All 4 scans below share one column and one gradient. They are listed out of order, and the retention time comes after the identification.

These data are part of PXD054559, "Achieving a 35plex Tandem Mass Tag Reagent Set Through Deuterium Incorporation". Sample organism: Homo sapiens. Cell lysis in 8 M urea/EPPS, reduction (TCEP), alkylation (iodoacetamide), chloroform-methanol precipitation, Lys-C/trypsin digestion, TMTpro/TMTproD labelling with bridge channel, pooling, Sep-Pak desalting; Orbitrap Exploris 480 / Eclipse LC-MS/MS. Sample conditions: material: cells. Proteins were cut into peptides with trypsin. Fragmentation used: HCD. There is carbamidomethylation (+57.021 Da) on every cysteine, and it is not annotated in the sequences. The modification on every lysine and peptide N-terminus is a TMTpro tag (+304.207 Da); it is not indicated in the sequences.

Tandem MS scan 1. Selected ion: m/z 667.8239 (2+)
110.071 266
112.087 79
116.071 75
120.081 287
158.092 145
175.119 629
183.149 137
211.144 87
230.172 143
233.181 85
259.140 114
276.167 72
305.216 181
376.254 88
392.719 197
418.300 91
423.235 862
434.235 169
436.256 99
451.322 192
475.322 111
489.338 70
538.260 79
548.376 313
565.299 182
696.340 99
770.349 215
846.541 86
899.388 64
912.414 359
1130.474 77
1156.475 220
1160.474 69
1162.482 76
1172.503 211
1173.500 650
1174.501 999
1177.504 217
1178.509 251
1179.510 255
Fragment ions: 175.119 (y1+ +R); 276.167 (y2+ +T); 423.235 (y3+ +F); 538.260 (y4+ +D); 770.349 (y6+ +MT); 899.388 (y7+ +E); 436.256 (b1+ +M); 565.299 (b2+ +E); 696.340 (b3+ +M); 912.414 (b5+ +TD); 158.092 (y1-NH3+); 259.140 (y2-NH3+); 112.087 (immonium R-NH3); 120.081 (immonium F); 305.216 (cleaved tag)
Peptide call: MEMTDFTR, 99%
Retention time: 40.8 min

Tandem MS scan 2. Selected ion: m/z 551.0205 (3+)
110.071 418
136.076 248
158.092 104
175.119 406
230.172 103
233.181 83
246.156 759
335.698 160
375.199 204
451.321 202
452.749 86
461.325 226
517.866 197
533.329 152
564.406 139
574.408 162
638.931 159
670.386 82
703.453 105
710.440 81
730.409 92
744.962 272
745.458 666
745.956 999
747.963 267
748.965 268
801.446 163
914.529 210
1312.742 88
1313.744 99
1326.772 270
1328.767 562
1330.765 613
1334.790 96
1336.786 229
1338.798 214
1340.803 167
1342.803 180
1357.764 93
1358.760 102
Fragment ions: 175.119 (y1+ +R); 246.156 (y2+ +A); 375.199 (y3+ +E); 730.409 (y6+ +LLE); 801.446 (y7+ +A); 914.529 (y8+ +I); 461.325 (b3++ +KIA); 517.866 (b4++ +L); 574.408 (b5++ +L); 638.931 (b6++ +E); 703.453 (b7++ +E); 158.092 (y1-NH3+)
Peptide call: KIALLEEAR, 98%
Retention time: 48.9 min

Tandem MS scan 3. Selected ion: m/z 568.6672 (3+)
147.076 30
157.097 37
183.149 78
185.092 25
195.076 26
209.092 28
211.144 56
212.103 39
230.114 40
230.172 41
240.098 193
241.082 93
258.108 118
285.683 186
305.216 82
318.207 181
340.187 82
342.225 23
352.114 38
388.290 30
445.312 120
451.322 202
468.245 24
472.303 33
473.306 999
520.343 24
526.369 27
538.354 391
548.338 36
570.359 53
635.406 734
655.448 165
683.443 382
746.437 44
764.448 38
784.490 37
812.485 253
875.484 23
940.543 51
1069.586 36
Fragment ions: 451.322 (y1+ +K); 538.354 (y2+ +S); 635.406 (y3+ +P); 318.207 (y3++); 764.448 (y4+ +E); 473.306 (b2+ +PA); 570.359 (b3+ +P); 683.443 (b4+ +I); 812.485 (b5+ +E); 940.543 (b6+ +Q); 1069.586 (b7+ +E); 520.343 (y2-H2O+); 746.437 (y4-H2O+); 875.484 (y5-NH3+); 445.312 (a2+); 655.448 (a4+); 784.490 (a5+); 157.097 (internal PS-CO); 183.149 (internal PI-CO); 185.092 (internal PS); 211.144 (internal PI); 230.114 (internal EQ-CO); 240.098 (internal EQ-H2O); 258.108 (internal EQ); 340.187 (internal PIE); 468.245 (internal PIEQ); 305.216 (cleaved tag)
Peptide call: PAPIEQEPSK, 99%
Retention time: 29.1 min

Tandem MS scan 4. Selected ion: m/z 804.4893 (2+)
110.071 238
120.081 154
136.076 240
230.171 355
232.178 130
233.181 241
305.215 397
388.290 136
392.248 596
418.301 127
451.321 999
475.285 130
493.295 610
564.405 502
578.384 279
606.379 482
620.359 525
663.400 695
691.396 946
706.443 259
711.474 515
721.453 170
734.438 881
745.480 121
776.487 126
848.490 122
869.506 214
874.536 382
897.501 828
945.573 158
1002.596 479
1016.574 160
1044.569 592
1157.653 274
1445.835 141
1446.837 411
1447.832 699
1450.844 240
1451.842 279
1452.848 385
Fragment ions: 451.321 (y1+ +K); 564.405 (y2+ +L); 711.474 (y3+ +F); 874.536 (y4+ +Y); 945.573 (y5+ +A); 1002.596 (y6+ +G); 392.248 (b1+ +S); 493.295 (b2+ +T); 606.379 (b3+ +I); 663.400 (b4+ +G); 734.438 (b5+ +A); 897.501 (b6+ +Y); 1044.569 (b7+ +F); 1157.653 (b8+ +L); 475.285 (b2-H2O+); 578.384 (a3+); 706.443 (a5+); 869.506 (a6+); 1016.574 (a7+); 120.081 (immonium F); 136.076 (immonium Y); 305.215 (cleaved tag)
Peptide call: STIGAYFLK, 99%
Retention time: 70.3 min